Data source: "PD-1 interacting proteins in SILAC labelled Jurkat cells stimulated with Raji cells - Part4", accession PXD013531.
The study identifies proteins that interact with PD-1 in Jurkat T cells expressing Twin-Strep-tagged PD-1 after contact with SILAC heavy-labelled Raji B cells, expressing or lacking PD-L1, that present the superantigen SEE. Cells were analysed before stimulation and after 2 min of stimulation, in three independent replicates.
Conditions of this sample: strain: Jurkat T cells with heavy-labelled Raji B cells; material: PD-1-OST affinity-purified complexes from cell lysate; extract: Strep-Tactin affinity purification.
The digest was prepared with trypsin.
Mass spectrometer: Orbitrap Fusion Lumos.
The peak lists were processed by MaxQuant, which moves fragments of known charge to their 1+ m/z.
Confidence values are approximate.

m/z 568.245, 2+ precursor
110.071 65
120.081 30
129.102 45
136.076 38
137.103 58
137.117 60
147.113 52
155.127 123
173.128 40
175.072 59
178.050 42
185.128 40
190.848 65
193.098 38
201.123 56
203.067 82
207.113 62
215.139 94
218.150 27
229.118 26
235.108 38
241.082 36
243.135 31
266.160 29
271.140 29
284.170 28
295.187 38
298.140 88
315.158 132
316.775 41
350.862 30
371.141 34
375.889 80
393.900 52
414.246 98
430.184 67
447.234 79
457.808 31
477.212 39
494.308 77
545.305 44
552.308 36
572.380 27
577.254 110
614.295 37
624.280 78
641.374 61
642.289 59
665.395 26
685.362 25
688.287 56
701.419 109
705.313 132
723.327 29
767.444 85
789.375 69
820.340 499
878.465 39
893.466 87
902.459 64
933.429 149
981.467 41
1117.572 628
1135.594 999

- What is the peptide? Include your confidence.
  DSLDQFDC[Carbamidomethyl]K[Label:13C(6)15N(2)] 0.99

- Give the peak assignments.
  155.127 -> y1 | 315.158 -> y2 | 430.184 -> y3 | 577.254 -> y4 | 705.313 -> y5 | 820.340 -> y6 | 933.429 -> y7 | 203.067 -> b2 | 137.117 -> y1-H2O | 298.140 -> b3-H2O | 175.072 -> a2 | 120.081 -> Imm-F